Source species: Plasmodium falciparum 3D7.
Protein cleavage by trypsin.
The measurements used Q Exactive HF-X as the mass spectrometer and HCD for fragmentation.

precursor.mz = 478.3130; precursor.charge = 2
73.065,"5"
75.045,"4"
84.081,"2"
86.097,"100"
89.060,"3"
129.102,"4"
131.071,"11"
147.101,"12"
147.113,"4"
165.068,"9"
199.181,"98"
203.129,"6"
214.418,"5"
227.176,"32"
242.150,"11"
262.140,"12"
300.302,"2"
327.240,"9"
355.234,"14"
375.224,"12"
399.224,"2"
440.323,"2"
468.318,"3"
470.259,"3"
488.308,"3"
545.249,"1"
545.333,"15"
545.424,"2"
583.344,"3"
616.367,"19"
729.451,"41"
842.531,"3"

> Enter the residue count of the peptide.
Length: 9 residues.

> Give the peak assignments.
147.113 -> y1 | 262.140 -> y2 | 375.224 -> y3 | 488.308 -> y4 | 545.333 -> y5 | 616.367 -> y6 | 729.451 -> y7 | 842.531 -> y8 | 227.176 -> b2 | 468.318 -> b5 | 129.102 -> y1-H2O | 199.181 -> a2 | 440.323 -> a5 | 242.150 -> internal LAG | 355.234 -> internal ILAG | 399.224 -> internal GLLD | 84.081 -> imm(K-NH3) | 86.097 -> imm(L/I)

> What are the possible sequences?
LILAGLLDK
Assignment confidence: 0.99

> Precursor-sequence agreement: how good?
A theoretical m/z of 478.3130 puts the error at +0.1 ppm.